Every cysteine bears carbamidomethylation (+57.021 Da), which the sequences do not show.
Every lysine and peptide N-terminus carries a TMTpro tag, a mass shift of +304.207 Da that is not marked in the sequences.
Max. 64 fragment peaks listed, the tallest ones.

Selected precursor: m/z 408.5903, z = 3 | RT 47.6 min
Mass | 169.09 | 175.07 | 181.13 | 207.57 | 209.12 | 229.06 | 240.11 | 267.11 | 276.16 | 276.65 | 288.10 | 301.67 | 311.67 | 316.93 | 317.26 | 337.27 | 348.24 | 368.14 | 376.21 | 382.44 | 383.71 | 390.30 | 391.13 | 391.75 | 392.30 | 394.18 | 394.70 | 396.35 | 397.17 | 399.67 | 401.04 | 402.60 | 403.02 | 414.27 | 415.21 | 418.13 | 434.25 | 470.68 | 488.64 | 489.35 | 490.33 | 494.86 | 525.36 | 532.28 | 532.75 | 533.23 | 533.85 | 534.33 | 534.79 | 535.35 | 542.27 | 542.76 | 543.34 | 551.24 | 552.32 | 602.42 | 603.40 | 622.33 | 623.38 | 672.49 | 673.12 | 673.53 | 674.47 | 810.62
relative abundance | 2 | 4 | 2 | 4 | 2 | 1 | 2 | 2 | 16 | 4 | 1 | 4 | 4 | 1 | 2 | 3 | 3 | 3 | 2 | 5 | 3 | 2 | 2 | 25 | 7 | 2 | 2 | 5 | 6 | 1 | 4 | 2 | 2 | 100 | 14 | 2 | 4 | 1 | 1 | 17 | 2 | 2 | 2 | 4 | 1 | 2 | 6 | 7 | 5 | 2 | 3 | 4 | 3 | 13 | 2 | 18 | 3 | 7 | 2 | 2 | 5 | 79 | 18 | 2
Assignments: {"175.07": "y1+", "317.26": "y3+", "414.27": "y4+", "207.57": "y4++", "551.24": "y5+", "276.16": "y5++", "622.33": "y6+", "311.67": "y6++", "368.14": "y7++", "376.21": "b1+", "489.35": "b2+", "602.42": "b3+", "673.53": "b4+", "337.27": "b4++", "525.36": "b8++", "348.24": "a1+", "415.21": "y4+ iso1", "490.33": "b2+ iso1", "552.32": "y5+ iso1", "603.40": "b3+ iso1", "623.38": "y6+ iso1", "674.47": "b4+ iso1"}
Interpretation: AILAHPAAR [near certain]
Chemical formula: C49[13C]7H95N15[15N]2O13; Intensity explained: 69%; Backbone bonds with an ion: 7 of 8; Protein's organism: Streptomyces formicae

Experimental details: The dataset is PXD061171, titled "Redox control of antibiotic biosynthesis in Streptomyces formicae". The specimen is from Streptomyces formicae. Sample details: material: whole-cell biomass; medium: SFM agar; time: 5 days growth. The digest was prepared with trypsin. Setup: Orbitrap Eclipse, CID. Fragments were measured at unit resolution, so match them within 0.5 m/z.